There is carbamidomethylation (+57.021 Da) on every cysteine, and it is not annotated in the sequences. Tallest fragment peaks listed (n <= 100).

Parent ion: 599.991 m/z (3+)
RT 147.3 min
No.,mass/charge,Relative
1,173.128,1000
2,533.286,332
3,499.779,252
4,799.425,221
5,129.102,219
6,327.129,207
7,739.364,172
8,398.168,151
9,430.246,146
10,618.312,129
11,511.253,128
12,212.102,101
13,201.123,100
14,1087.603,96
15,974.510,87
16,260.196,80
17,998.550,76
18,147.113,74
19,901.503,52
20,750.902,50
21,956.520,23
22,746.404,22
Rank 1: SLPNDALIDIKVDEQK
Estimated confidence: confident
Formula: C78H132N20O28
Residues whose order the peaks leave open: S1-L2, N4-L7, V12-Q15
Matched peaks:
129.102: y1-18
147.113: y1
173.128: a2
201.123: b2
212.102: int(PN)
327.129: int(PND)
398.168: int(PNDA)
430.246: y7(2+)
511.253: int(PNDAL)
533.286: y14(3+)
618.312: y5
746.404: y6
750.902: y13(2+)
799.425: y14(2+)
956.520: y8-18
974.510: y8
1087.603: y9

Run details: Source organism: Pseudomonas putida KT2440. The sample: strain: PaW85 (KT2440 isogenic); material: whole cells; genotype: truA deletion; medium: M9 glucose + casamino acids; time: mid-log phase. The sample was digested using trypsin. What were the spectra measured on? LTQ Orbitrap XL.